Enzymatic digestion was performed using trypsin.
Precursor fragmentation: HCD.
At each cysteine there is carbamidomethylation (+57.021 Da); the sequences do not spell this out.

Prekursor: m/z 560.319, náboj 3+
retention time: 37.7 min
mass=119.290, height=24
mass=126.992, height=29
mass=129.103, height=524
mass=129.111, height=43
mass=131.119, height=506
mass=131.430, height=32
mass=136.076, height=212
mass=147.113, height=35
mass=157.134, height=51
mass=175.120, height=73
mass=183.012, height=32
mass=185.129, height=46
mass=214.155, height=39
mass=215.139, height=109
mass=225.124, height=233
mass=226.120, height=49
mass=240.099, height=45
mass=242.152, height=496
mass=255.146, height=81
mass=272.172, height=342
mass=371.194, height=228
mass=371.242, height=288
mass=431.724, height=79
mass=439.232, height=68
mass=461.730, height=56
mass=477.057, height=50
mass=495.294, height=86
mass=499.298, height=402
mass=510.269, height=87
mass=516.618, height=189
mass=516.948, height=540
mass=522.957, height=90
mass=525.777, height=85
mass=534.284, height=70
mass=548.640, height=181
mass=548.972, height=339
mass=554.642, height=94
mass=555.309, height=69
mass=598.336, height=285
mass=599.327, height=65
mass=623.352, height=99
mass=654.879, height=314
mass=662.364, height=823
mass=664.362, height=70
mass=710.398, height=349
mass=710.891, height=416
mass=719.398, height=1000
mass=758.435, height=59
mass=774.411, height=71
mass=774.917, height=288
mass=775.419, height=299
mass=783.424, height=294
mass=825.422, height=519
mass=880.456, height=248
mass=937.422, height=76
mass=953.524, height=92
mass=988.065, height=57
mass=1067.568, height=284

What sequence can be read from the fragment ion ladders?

Precursor m/z 560.319 at 3+ works out to 1677.935 Da neutral mass.

The y series goes from the C-terminus, and its starting value is water plus a proton (19.018):
y1 175.120: +156.102 = R
y2 272.172: +97.052 = P
y3 371.242: +99.070 = V
y4 499.298: +128.056 = Q
y5 662.364: +163.066 = Y
y6 825.422: +163.058 = Y
y7 953.524: +128.102 = K
y8 1067.568: +114.044 = N
The last y ion falls 611.37 short of MH+, which corresponds to a stretch of undetermined residues

With a proton (1.007) as the starting point, the b ladder from the N-terminus reads:
b2 242.152: +241.145 = maybe L/I + Q; order not shown
b3 371.194: +129.042 = E

b 371.194 plus y 1067.568 differs from the neutral mass plus two protons by 241.19 = maybe K + L/I; order not shown

From these steps alone: [241.145]E[241.19]NKYYQVPR.

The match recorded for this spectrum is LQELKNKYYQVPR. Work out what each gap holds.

241.145: LQ, 241.143 by calculation
241.19: LK, 241.179 by calculation
The peptide's calculated mass is 1677.920 Da.

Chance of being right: 0.99
Peak labels: 719.398 (y11++), 662.364 (y5+), 825.422 (y6+), 242.152 (b2+), 710.891 (y11-NH3++), 499.298 (y4+), 710.398 (y11-H2O++), 272.172 (y2+), 654.879 (y10++), 775.419 (y12-NH3++ iso1), 783.424 (y12++), 371.242 (y3+), 774.917 (y12-NH3++), 598.336 (y9++), 1067.568 (y8+), 225.124 (b2-NH3+), 371.194 (b3+), 136.076 (imm. Y), 554.642 (prec-NH3+++), 953.524 (y7+), 525.777 (y8-NH3++), 255.146 (y2-NH3+), 175.120 (y1+), 774.411 (y12-H2O++), 534.284 (y8++), 214.155 (a2+)